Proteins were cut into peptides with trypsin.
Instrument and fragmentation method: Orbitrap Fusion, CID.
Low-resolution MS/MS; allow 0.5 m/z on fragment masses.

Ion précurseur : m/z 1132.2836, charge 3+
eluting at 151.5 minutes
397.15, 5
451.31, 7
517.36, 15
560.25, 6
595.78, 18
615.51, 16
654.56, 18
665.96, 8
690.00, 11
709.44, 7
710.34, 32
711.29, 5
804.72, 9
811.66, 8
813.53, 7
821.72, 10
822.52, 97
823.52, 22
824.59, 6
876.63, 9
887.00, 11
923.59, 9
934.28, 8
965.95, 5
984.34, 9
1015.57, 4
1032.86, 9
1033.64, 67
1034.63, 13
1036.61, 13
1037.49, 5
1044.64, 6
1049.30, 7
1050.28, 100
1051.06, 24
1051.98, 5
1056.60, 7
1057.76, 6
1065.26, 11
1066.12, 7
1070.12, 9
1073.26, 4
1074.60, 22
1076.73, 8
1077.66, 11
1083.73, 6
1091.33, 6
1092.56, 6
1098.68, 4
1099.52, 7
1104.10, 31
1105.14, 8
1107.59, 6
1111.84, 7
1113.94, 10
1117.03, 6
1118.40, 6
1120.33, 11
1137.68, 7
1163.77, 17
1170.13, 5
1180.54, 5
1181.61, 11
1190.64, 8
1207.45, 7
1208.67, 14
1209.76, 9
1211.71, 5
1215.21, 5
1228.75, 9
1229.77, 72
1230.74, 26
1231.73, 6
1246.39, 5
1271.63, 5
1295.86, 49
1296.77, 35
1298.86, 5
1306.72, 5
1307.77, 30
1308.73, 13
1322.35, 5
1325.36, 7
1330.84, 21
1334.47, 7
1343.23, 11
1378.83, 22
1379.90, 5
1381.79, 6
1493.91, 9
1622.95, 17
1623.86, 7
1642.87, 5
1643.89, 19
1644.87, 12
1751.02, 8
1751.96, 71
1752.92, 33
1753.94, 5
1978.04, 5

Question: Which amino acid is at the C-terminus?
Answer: Lysine, i.e. K.

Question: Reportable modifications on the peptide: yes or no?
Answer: Yes. What should be reported: a TMTpro tag on the N-terminus and a TMTpro tag on K27.

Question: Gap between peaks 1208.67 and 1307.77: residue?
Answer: Observed difference: 99.10. Matching residue: valine (V). Residue mass: 99.07.

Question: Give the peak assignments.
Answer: y1 451.31, y4 710.34, y5 823.52, y7 1033.64, y7^2 517.36, y9 1229.77, y9^2 615.51, y10 1330.84, y10^2 665.96, y11^2 709.44, y13 1643.89, y13^2 822.52, y14^2 887.00, y17^2 1044.64, b6 923.59, b7 1036.61, b8 1137.68, b9 1208.67, b10 1307.77, b10^2 654.56, b11 1378.83, b11^2 690.00, b12 1493.91, b13 1622.95, b14 1751.96, b14^2 876.63, b16 1978.04, b17^2 1032.86, b18^2 1083.73, b20^2 1181.61, b23^2 1343.23, y7-H2O 1015.57, y9-H2O 1211.71, y13-H2O^2 813.53, b9-H2O 1190.64, b18-H2O^2 1074.60, y4+i 711.29, y5+i 824.59, y7+i 1034.63, b7+i 1037.49, b9+i 1209.76, y9+i 1230.74, b10+i 1308.73, b11+i 1379.90, b13+i 1623.86, y13+i 1644.87, b14+i 1752.92

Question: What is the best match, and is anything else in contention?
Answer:
- (tmtpro)-TFLGSILTAVADEEPESTPVPLLGSDK(tmtpro) (0.99)

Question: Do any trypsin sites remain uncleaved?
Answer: Count: 0.

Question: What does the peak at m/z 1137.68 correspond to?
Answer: m/z 1137.68 represents b8, namely the first 8 residues (TFLGSILT), charge 1+.